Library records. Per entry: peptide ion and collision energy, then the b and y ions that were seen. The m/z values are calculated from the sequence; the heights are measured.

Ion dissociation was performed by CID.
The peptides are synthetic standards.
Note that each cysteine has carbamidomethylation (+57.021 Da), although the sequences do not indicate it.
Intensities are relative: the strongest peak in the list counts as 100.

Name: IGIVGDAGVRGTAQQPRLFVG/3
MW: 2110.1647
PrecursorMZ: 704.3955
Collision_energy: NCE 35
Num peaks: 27
284.197 5 b3
383.265 4 b4
548.809 1 b12++
555.314 2 b6
584.328 1 b13++
591.361 1 y5
626.351 2 b7
648.357 9 b14++
665.373 4 y12++
683.372 2 b8
688.414 8 y6
712.386 2 b15++
714.907 2 y13++
743.418 13 y14++
778.936 8 y15++
816.473 2 y7
836.450 15 y16++
838.963 1 b17++
864.961 100 y17++
895.505 3 b18++
914.495 71 y18++
944.531 2 y8
969.039 19 b19++
971.037 9 y19++
999.548 20 y20++
1015.568 2 y9
1018.574 1 b20++

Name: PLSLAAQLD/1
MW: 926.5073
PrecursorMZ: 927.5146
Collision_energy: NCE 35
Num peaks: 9
375.187 2 y3
411.260 5 b4
482.297 14 b5
517.262 2 y5
553.334 24 b6
630.346 8 y6
681.393 62 b7
717.378 5 y7
794.477 100 b8

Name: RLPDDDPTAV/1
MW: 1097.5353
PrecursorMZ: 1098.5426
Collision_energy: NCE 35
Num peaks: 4
482.272 16 b4
597.299 29 b5
712.326 100 b6
981.464 2 b9

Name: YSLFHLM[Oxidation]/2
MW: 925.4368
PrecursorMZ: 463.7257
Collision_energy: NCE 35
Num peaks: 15
166.053 46 y1
251.103 51 b2
279.137 28 y2
282.136 1 y4++
338.678 11 y5++
364.187 8 b3
381.203 18 b6++
382.194 6 y6++
416.196 38 y3
511.255 11 b4
563.265 57 y4
648.314 15 b5
676.349 100 y5
761.398 15 b6
763.381 41 y6

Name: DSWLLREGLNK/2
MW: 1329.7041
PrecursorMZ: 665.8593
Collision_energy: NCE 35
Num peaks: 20
261.156 8 y2
374.240 2 y3
389.146 10 b3
431.261 10 y4
471.790 7 y8++
502.230 8 b4
560.304 8 y5
564.830 22 y9++
592.807 1 b10++
608.346 100 y10++
615.314 2 b5
716.405 19 y6
771.415 12 b6
829.489 30 y7
900.457 16 b7
942.573 17 y8
957.479 6 b8
1070.563 28 b9
1128.652 2 y9
1184.606 19 b10

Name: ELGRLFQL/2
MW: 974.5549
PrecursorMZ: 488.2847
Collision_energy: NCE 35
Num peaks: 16
228.632 2 b4++
243.134 38 b2
260.160 40 y2
300.155 1 b3
358.708 16 b6++
367.221 5 y6++
407.229 18 y3
422.737 100 b7++
423.763 39 y7++
456.257 17 b4
520.313 10 y4
569.341 7 b5
716.409 21 b6
733.436 21 y6
844.468 13 b7
846.520 3 y7

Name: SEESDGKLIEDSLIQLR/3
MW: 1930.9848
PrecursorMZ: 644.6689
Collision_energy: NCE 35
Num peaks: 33
217.082 7 b2
265.176 2 y4++
288.203 8 y2
321.719 1 y5++
346.124 4 b3
416.262 33 y3
422.748 2 y7++
480.238 6 b9++
487.269 4 y8++
529.346 100 y4
543.811 3 y9++
544.759 6 b10++
548.183 4 b5
600.353 5 y10++
602.272 15 b11++
605.205 3 b6
702.330 51 b13++
729.462 10 y6
733.300 8 b7
750.425 13 y13++
758.872 14 b14++
793.941 27 y14++
822.902 19 b15++
844.489 30 y7
846.384 11 b8
858.462 68 y15++
879.444 13 b16++
959.468 9 b9
973.531 7 y8
1088.511 4 b10
1203.538 1 b11
1290.570 3 b12
1403.654 2 b13

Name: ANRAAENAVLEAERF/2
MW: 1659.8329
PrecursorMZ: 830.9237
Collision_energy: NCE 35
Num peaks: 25
322.187 23 y2
342.188 15 b3
413.226 4 b4
451.230 8 y3
484.263 8 b5
522.267 69 y4
613.305 54 b6
651.310 19 y5
727.348 12 b7
738.384 15 y13++
748.384 100 b14++
764.394 38 y6
795.405 12 y14++
798.385 19 b8
863.462 27 y7
897.454 38 b9
934.499 23 y8
1010.538 35 b10
1048.542 77 y9
1139.580 96 b11
1177.585 15 y10
1210.617 15 b12
1248.622 23 y11
1319.659 46 y12
1339.660 46 b13